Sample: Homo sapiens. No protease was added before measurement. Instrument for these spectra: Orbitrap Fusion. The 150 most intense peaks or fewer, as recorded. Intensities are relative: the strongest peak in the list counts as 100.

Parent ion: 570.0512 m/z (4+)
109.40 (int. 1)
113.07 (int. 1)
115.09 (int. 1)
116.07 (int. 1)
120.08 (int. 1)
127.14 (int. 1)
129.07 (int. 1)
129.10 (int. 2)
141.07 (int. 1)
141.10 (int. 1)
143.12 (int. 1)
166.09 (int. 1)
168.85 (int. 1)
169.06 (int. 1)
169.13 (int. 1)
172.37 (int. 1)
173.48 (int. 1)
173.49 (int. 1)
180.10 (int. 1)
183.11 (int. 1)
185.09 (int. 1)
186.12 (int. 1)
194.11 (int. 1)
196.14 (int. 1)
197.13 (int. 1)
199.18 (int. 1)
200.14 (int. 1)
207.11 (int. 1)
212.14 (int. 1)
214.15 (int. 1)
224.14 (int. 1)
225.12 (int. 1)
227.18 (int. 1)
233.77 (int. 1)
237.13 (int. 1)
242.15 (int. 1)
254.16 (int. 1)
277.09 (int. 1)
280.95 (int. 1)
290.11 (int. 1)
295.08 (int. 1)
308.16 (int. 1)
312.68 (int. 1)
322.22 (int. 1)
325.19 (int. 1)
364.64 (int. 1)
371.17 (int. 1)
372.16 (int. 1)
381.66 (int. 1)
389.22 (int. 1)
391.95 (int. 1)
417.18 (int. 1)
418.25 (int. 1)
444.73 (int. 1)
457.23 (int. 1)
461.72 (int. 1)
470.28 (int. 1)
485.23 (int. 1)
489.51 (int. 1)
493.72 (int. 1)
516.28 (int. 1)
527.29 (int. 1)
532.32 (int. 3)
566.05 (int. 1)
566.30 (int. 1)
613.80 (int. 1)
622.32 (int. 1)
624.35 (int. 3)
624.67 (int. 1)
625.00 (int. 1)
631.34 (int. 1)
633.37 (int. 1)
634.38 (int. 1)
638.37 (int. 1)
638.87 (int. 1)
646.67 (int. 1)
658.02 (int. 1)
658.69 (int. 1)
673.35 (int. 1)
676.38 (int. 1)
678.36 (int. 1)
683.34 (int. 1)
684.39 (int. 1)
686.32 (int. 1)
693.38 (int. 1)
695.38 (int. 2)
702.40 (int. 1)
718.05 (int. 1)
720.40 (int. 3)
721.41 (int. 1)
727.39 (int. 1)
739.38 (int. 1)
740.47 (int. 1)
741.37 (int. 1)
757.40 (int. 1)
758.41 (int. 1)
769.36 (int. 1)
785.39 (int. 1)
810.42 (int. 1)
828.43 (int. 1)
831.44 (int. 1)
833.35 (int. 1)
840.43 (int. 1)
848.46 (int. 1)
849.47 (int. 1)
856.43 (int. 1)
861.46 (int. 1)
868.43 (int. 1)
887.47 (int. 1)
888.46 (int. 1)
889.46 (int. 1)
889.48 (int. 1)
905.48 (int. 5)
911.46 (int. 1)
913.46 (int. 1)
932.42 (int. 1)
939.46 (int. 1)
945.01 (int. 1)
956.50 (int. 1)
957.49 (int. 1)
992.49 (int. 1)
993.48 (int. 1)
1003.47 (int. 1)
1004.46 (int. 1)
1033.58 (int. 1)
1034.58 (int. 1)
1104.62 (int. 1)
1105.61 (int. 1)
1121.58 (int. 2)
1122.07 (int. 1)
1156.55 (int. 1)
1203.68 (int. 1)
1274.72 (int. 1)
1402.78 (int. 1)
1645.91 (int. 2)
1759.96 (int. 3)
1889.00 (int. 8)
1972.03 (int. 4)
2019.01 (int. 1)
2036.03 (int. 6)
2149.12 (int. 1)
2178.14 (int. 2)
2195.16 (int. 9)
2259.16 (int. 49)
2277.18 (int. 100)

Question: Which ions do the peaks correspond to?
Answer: y1 +F = 166.09; y4 +PRL = 532.32; y5 +T = 633.37; y6 +S = 720.40; y7 +Q = 848.46; y8 +G = 905.48; y9 +K = 1033.58; y10 +A = 1104.62; y11 +V = 1203.68; y12 +A = 1274.72; y13 +Q = 1402.78; y15 +SR = 1645.91; y16 +N = 1759.96; y17 +E = 1889.00; y17++ = 945.01; y18 +M(ox) = 2036.03; y19 +L = 2149.12; b2 +QL = 242.15; b8 = 1003.47; y3-NH3 = 418.25; y6-H2O = 702.40; y7-NH3 = 831.44; y8-H2O = 887.47; y8-NH3 = 888.46; y8-NH3++ = 444.73; y13-NH3++ = 693.38; y18-CH4SO = 1972.03; y18-NH3 = 2019.01; b2-H2O = 224.14; b2-NH3 = 225.12; b3-CH4SO = 325.19; b3-NH3 = 372.16; b8-CH4SO = 939.46; b8-NH3++ = 493.72; b10-NH3 = 1156.55; b11-H2O++ = 613.80; a2 = 214.15; parent = 2277.18; immonium F = 120.08; y5 M+1 = 634.38; y6 M+1 = 721.41; y7 M+1 = 849.47; y8-NH3 M+1 = 889.46; b8 M+1 = 1004.46; y9 M+1 = 1034.58; y10 M+1 = 1105.61

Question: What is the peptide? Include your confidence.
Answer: {"QLM(ox)ENSRQAVAKGQSTPRLF": "very high"}